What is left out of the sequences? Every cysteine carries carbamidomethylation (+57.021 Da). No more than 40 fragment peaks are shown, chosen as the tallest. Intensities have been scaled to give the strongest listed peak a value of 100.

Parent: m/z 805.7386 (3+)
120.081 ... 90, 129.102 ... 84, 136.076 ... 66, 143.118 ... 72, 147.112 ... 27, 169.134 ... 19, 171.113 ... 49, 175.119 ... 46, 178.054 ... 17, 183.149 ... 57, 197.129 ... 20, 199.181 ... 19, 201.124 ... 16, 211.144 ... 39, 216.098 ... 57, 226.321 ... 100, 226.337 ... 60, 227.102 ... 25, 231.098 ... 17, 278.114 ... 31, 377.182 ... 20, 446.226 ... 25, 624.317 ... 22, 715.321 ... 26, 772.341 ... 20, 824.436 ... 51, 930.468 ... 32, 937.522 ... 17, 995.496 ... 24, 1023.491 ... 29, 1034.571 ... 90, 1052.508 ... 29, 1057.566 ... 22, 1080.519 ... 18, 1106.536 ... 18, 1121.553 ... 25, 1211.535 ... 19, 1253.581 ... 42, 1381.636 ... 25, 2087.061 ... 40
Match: AVTGYRDPYTEQPISLFQAMK 90%
Mods: none
Theoretical neutral mass: 2414.1940 Da
Matched intensity: 55%
Bond coverage: 8 of 20
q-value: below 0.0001
Source protein: Plectin (Plec, P30427)
Precursor neutral mass: 2414.194 Da
Order not shown by the fragments: A1-V2, T3-Y9, T10-E11, S15-L16, F17-M20
Peak identities: 120.081 immonium F, 129.102 y1-H2O, 136.076 immonium Y, 143.118 a2, 147.112 y1, 171.113 b2, 183.149 internal PI-CO, 201.124 internal VT, 211.144 internal PI, 231.098 internal TE, 624.317 y5, 824.436 y7, 937.522 y8, 995.496 a9, 1023.491 b9, 1034.571 y9, 1106.536 b10-H2O, 1253.581 b11, 1381.636 b12

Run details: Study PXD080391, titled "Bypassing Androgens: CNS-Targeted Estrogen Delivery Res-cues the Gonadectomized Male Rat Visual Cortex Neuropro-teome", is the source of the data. Sample: Rattus norvegicus. The study asks how androgen deprivation by orchiectomy changes the visual cortex proteome of male Brown Norway rats. It also tests whether brain-targeted estradiol delivery from DHED prodrug eye drops reverses these changes. The discovery comparison is intact (naive) versus orchiectomized rats, n=5 each; a second set compares orchiectomized rats given DHED or vehicle eye drops for 21 days. Sample conditions: strain: Brown Norway; material: visual cortex. The proteins were cleaved with trypsin. These spectra were measured on Orbitrap Exploris 480.